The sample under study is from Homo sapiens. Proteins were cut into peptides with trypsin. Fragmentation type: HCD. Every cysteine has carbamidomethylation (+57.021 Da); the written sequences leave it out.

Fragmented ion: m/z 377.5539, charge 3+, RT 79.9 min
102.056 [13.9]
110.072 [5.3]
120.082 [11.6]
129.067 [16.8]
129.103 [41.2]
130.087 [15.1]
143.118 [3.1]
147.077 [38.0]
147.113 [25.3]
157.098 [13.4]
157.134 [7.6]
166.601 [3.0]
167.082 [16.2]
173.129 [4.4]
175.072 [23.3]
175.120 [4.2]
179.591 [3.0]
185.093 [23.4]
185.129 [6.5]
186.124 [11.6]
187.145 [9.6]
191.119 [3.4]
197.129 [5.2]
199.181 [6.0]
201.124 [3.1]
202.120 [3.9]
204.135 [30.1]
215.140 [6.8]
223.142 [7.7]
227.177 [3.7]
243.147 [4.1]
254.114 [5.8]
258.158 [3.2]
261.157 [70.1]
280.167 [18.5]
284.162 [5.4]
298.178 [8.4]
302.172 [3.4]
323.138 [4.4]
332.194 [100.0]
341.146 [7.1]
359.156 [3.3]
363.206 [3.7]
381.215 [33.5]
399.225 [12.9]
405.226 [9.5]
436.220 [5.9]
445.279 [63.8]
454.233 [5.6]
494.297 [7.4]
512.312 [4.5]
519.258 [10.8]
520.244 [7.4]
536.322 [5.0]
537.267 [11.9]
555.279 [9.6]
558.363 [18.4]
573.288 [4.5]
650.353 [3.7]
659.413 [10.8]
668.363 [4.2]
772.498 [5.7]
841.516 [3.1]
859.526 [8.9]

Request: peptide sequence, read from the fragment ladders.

The precursor at m/z 377.5539 with charge 3+ has a neutral mass of 1129.640 Da.

The y series is read from the C-terminus and starts from water plus a proton (19.018):
y1 147.113: +128.095 = K
y2 204.135: +57.022 = G
y3 261.157: +57.022 = G
y4 332.194: +71.037 = A
y5 445.279: +113.085 = L/I
y6 558.363: +113.084 = L/I
y7 659.413: +101.050 = T
y8 772.498: +113.085 = L/I
y9 859.526: +87.028 = S
Gap between the last y ion and the whole peptide (MH+): 271.12 = a gap that could be D + R

b ions in order from the N-terminus, measured from a proton (1.007):
b2 175.072: +174.065 = tentatively S + S
b4 359.156: +184.084 = a gap that could be P + S
b6 573.288: +214.132 = a gap that could be L/I + T

The complement of y 859.526 lies 97.06 from b 175.072: P

Putting the steps together: <174.065>PSLTLLAGGK. This is not a full sequence. L = Leu or Ile.

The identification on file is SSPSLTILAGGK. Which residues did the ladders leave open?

174.065 = SS (calculated 174.064)
Its calculated mass is 1129.634 Da, and the precursor gives 1129.640.

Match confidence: 0.99
Peak labels: y1 (147.113), y2 (204.135), y3 (261.157), y4 (332.194), y4^2+ (166.601), y5 (445.279), y5^2+ (223.142), y6 (558.363), y7 (659.413), y8 (772.498), y9 (859.526), b2 (175.072), b4 (359.156), b6 (573.288), y1-H2O (129.103), y1-NH3 (130.087), y2-H2O (186.124), y3-H2O (243.147), y9-H2O (841.516), b3-H2O (254.114), b4-H2O (341.146), b5-H2O (454.233), b6-H2O (555.279), b7-H2O (668.363), a2 (147.077), int AG (129.067), int SP-CO (157.098), int LA-CO (157.134), int SP-H2O (167.082), int SL-CO (173.129), int SP (185.093), int LA (185.129), int LT-CO (187.145), int LT-H2O (197.129), int IL-CO (199.181), int SL (201.124), int LT (215.140), int IL (227.177), int PSL-H2O (280.167), int SLT-H2O (284.162), int PSL (298.178), int SLT (302.172), int PSLT (399.225), int PSLTI (512.312)